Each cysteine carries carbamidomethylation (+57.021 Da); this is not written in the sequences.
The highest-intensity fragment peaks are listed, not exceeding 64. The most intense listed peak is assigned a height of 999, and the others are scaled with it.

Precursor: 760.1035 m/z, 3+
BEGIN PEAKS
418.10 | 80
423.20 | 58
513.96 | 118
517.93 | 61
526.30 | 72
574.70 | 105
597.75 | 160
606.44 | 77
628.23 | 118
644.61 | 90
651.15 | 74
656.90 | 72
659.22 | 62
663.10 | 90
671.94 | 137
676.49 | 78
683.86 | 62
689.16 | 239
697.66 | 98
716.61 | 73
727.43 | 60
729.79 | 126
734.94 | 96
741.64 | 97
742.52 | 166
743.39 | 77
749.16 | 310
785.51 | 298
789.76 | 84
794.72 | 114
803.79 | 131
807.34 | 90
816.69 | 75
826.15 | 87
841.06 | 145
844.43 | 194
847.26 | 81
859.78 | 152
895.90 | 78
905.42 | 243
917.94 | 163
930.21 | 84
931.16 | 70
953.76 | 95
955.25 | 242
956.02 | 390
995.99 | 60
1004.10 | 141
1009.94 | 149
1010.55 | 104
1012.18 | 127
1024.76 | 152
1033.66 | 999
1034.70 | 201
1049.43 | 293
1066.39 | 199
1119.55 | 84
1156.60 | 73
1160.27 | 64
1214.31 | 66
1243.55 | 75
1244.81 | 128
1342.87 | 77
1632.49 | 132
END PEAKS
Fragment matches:
  1033.66 y20 2+
  956.02 y18 2+
  785.51 y7
  1049.43 y9
  905.42 y17 2+
  1066.39 b21 2+
  844.43 b17-H2O 2+
  917.94 b18 2+
  1009.94 b20 2+
  803.79 b16 2+
  628.23 b7
  574.70 y10 2+
  953.76 b19 2+
  826.15 y15 2+
  895.90 y17-H2O 2+
  656.90 b14-H2O 2+
  995.99 y19-H2O 2+
ID: VIGVTGTN[Deamidated]GKTTVTYLVEAILK, highly likely
Elemental formula: C103H176N24O33 | Calculated mass: 2277.2832 Da | Error: +2.4 ppm | Matched intensity: 42% | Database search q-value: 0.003 | From protein: UDP-N-acetylmuramyl-tripeptide synthetase (murE, A0A2T5IMI4) | Taxon: Trichococcus patagoniensis | Stretches of unproven order: V1-I2, G3-V4, G6-T7, N8-T12, T14-Y15, V17-E18

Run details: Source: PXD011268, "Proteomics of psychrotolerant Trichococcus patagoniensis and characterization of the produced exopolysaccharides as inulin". The sample analysed here came from Trichococcus patagoniensis. Conditions of this sample: strain: DSM 18806T; material: cells; treatment: growth at 30 °C; extract: French press lysate, in-gel tryptic digest; fraction: gel slice b. enzyme=trypsin. The peptide ions were fragmented by CID; the mass spectrometer was LTQ Orbitrap. Low-resolution MS/MS; allow 0.5 m/z on fragment masses.